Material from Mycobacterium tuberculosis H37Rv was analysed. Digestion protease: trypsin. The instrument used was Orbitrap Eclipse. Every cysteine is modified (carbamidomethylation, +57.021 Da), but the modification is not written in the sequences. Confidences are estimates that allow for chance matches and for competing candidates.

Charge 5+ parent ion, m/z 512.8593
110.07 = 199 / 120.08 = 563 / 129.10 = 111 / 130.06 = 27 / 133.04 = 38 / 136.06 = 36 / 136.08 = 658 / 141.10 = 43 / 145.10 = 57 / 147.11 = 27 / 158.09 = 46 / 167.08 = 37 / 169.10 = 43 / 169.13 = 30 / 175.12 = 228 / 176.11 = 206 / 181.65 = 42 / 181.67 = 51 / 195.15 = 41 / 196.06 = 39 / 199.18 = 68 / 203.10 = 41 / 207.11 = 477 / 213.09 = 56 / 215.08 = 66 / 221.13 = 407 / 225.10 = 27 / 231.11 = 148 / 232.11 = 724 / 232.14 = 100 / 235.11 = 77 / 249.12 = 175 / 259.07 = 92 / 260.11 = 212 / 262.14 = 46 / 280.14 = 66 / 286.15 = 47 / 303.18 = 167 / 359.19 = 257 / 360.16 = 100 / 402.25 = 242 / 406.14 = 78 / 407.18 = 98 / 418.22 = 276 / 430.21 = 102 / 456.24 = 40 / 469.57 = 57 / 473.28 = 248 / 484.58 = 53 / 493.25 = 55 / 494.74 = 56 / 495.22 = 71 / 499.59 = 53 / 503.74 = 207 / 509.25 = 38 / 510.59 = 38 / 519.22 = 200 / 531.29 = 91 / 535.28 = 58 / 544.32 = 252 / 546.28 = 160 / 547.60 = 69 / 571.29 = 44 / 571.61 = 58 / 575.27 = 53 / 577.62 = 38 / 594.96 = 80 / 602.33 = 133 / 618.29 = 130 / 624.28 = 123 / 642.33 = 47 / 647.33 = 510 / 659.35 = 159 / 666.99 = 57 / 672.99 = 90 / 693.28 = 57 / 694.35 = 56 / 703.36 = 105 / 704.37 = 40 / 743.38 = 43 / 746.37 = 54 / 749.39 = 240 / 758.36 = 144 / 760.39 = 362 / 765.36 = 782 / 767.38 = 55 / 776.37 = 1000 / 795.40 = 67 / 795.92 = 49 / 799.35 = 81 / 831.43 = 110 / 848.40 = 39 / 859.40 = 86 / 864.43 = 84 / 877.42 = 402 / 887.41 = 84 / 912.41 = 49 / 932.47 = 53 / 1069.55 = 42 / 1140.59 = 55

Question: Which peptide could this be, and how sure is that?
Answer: {"AYAAHSQEIALHQAHTATDAAVQR": "99%"}

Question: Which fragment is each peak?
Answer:
110.07 imm(H)
136.08 imm(Y)
158.09 y1-NH3
175.12 y1
207.11 a2
235.11 b2
280.14 int AAH
286.15 y2-NH3
303.18 y2
402.25 y3
473.28 y4
509.25 p-H2O(5+)
535.28 y10(2+)
544.32 y5
642.33 y6-NH3
659.35 y6
672.99 b19(3+)
694.35 y13-H2O(2+)
703.36 y13(2+)
743.38 y7-NH3
746.37 b14(2+)
760.39 y7
795.40 y15(2+)
831.43 y8
932.47 y9
1069.55 y10
1140.59 y11
Likely interfering peptide: CVFVCPDK (2+, m/z 512.73): y1 147.11, b2 260.11, y2 262.14, y3 359.19, b3 407.18, y4 519.22, y5 618.29, y6 765.36, y7 864.43